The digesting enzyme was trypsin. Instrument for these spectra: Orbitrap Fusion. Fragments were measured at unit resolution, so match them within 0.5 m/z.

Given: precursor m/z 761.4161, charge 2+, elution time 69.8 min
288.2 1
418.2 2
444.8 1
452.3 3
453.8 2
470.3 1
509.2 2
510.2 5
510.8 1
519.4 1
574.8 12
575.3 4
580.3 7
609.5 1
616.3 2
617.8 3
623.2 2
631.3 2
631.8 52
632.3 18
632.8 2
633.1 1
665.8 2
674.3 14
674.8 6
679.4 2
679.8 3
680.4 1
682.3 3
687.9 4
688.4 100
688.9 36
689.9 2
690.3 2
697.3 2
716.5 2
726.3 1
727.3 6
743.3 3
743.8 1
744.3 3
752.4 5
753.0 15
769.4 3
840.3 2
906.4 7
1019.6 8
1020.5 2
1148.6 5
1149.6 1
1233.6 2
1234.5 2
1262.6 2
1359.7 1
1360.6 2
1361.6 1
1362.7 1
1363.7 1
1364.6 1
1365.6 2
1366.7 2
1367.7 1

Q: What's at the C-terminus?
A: Glutamine, Q.

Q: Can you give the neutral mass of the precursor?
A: Subtract 1.00728 from the m/z and multiply the result by 2: 1520.818 Da.

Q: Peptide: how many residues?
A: Peptide length = 10 residues.

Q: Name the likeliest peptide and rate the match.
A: {"(tmtpro)-LTYSHLENIQ": "99%"}

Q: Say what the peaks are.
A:
b5²⁺	453.8
b6²⁺	510.2
b7²⁺	574.8
b8²⁺	631.8
b3	682.3
b9²⁺	688.4
b4	769.4
b5	906.4
b6	1019.6
b6 iso1	1020.5
b7	1148.6
b7 iso1	1149.6
b8	1262.6

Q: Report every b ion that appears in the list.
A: b3, b4, b5, b6, b7, b8 and b9.

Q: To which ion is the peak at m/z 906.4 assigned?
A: At m/z 906.4: b5, corresponding to the first 5 residues (LTYSH), charge 1+.